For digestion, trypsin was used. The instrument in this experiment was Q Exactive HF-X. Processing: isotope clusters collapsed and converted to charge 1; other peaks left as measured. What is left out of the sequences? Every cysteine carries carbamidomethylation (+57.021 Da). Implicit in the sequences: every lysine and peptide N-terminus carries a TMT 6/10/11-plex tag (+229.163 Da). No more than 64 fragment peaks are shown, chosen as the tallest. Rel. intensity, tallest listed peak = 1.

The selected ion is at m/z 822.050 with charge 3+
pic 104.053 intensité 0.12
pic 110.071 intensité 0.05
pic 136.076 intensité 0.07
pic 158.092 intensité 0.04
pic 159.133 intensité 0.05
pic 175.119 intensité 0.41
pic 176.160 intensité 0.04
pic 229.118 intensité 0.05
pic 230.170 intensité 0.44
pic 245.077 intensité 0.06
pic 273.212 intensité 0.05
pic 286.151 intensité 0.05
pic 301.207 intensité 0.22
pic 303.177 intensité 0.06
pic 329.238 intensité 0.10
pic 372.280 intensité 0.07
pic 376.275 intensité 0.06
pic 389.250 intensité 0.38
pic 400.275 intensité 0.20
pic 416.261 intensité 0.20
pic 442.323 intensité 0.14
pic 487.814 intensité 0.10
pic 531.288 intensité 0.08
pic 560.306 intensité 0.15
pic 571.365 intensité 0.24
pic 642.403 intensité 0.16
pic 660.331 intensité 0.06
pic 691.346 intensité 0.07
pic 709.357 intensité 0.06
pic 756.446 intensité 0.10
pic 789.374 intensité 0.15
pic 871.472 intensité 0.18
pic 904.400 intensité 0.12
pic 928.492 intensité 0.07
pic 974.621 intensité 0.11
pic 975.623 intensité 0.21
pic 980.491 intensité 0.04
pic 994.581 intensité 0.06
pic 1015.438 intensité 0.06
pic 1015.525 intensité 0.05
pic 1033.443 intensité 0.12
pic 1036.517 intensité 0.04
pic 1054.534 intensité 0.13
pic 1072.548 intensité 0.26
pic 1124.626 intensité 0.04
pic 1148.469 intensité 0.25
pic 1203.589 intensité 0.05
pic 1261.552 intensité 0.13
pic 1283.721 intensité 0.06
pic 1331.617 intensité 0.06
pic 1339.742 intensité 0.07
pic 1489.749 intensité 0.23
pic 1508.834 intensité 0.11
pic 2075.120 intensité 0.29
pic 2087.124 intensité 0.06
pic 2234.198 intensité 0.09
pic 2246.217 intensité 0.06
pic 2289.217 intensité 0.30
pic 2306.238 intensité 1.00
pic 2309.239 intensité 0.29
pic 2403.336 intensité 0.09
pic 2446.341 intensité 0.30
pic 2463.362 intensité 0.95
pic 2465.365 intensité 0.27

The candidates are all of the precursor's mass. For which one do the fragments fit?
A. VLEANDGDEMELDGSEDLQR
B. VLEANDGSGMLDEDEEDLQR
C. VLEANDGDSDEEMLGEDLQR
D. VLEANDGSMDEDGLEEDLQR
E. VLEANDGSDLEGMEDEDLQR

The peptide is VLEANDGSGMLDEDEEDLQR (B). A count of matched b and y ions gives 12 for A, 20 for B, 12 for C, 14 for D and 14 for E.

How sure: 99%
Assigned peaks:
y1: 175.12
y2: 303.18
y3: 416.26
y4: 531.29
y5: 660.33
y6: 789.37
y7: 904.40
y8: 1033.44
y9: 1148.47
y10: 1261.55
b1: 329.24
b2: 442.32
b3: 571.37
b4: 642.40
b5: 756.45
b6: 871.47
b7: 928.49
b8: 1015.53
b9: 1072.55
b10: 1203.59
y1-NH3: 158.09
y2-NH3: 286.15
y8-H2O: 1015.44
b9-H2O: 1054.53
immonium M: 104.05
tag ion: 230.17